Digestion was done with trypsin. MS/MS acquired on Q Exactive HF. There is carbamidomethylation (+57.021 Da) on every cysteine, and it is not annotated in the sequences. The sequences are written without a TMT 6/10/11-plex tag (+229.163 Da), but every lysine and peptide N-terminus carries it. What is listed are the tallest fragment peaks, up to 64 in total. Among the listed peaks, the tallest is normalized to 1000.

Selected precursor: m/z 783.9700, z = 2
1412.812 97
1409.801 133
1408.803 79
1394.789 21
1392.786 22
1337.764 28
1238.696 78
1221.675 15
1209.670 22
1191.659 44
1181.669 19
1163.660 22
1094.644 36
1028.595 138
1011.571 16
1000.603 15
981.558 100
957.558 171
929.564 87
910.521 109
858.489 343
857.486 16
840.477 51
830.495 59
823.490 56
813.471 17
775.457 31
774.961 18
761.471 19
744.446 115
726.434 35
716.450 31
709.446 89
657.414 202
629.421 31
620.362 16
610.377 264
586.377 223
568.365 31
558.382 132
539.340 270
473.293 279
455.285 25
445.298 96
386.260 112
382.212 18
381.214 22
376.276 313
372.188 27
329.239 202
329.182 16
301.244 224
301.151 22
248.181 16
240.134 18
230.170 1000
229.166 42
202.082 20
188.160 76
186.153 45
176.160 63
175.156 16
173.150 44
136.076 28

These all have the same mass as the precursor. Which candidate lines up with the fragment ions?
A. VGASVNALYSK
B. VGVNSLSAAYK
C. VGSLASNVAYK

Result: C, VGSLASNVAYK.

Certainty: confident, 99%
Marked peaks: y1 = 376.276, y2 = 539.340, y3 = 610.377, y4 = 709.446, y5 = 823.490, y6 = 910.521, y7 = 981.558, y8 = 1094.644, y9 = 1181.669, y10 = 1238.696, b1 = 329.239, b2 = 386.260, b3 = 473.293, b4 = 586.377, b5 = 657.414, b6 = 744.446, b7 = 858.489, b8 = 957.558, b9 = 1028.595, b10 = 1191.659, y9-H2O = 1163.660, y10-NH3 = 1221.675, b3-H2O = 455.285, b4-H2O = 568.365, b6-H2O = 726.434, b7-H2O = 840.477, b9-NH3 = 1011.571, a1 = 301.244, a3 = 445.298, a4 = 558.382, a5 = 629.421, a6 = 716.450, a7 = 830.495, a8 = 929.564, a9 = 1000.603, precursor-H2O++ = 774.961, precursor-NH3++ = 775.457, int. SN = 202.082, int. SNV = 301.151, int. GSLA = 329.182, int. ASNV = 372.188, imm(Y) = 136.076, tag ion = 230.170